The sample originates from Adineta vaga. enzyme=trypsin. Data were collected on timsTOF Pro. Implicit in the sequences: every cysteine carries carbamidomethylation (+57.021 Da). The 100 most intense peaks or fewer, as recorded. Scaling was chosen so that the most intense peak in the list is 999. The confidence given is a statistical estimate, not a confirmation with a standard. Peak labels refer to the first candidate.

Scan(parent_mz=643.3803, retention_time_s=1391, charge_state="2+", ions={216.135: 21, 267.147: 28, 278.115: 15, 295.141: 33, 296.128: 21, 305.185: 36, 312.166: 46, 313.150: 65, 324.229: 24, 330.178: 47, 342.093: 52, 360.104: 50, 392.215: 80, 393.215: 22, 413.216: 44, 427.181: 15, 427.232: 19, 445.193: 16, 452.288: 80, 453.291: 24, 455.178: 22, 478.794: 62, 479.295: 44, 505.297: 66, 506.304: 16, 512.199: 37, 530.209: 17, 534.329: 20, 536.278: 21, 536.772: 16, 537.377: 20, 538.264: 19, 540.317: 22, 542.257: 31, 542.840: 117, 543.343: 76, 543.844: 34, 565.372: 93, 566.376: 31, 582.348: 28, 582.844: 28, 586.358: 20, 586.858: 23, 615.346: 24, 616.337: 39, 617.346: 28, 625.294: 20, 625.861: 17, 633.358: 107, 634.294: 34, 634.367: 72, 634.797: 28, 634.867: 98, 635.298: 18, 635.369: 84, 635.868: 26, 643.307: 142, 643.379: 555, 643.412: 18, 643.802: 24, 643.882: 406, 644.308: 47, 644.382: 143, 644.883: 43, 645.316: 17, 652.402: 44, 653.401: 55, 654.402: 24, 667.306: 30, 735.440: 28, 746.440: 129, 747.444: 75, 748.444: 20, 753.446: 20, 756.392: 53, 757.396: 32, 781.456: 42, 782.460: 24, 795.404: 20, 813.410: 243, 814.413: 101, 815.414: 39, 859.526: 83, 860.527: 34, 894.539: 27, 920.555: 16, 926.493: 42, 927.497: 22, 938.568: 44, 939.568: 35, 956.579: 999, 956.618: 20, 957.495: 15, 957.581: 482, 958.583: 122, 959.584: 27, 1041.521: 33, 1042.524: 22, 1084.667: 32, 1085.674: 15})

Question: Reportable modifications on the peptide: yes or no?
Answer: Modifications to report: none.

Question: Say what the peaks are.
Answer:
m/z 305.185: y3+
m/z 392.215: y4+
m/z 505.297: y5+
m/z 633.358: y6+
m/z 746.440: y7+
m/z 859.526: y8+
m/z 956.579: y9+
m/z 478.794: y9++
m/z 1084.667: y10+
m/z 542.840: y10++
m/z 586.358: y11++
m/z 330.178: b3+
m/z 427.232: b4+
m/z 540.317: b5+
m/z 653.401: b6+
m/z 781.456: b7+
m/z 894.539: b8+
m/z 615.346: y6-H2O+
m/z 616.337: y6-NH3+
m/z 938.568: y9-H2O+
m/z 534.329: y10-NH3++
m/z 312.166: b3-H2O+
m/z 313.150: b3-NH3+
m/z 634.867: precursor-NH3++
m/z 643.379: precursor++
m/z 216.135: int(SK)
m/z 324.229: int(PII)
m/z 452.288: int(PIIQ)
m/z 565.372: int(PIIQI)
m/z 652.402: int(PIIQIS)
m/z 393.215: y4+ 13C
m/z 453.291: int(PIIQ) 13C
m/z 479.295: y9++ 13C
m/z 506.304: y5+ 13C
m/z 543.343: y10++ 13C
m/z 543.844: y10++ 13C2
m/z 566.376: int(PIIQI) 13C
m/z 586.858: y11++ 13C
m/z 617.346: y6-NH3+ 13C
m/z 634.367: y6+ 13C
m/z 635.369: precursor-NH3++ 13C
m/z 635.868: precursor-NH3++ 13C2
m/z 643.882: precursor++ 13C
m/z 644.382: precursor++ 13C2
m/z 644.883: precursor++ 13C3
m/z 654.402: b6+ 13C
m/z 747.444: y7+ 13C
m/z 748.444: y7+ 13C2
m/z 782.460: b7+ 13C
m/z 860.527: y8+ 13C
m/z 939.568: y9-H2O+ 13C
m/z 957.581: y9+ 13C
m/z 958.583: y9+ 13C2
m/z 959.584: y9+ 13C3
m/z 1085.674: y10+ 13C

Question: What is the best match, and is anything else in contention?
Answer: NSKPIIQISTGK
Confidence in the match: near certain
Also possible: n/a
Looks chimeric with: EDDLGLTEHEK [z=2] - b3+ 360.104, y3+ 413.216, b5+ 530.209, y4+ 542.257, y5+ 643.307, y6+ 756.392, y7+ 813.410, y8+ 926.493, y9+ 1041.521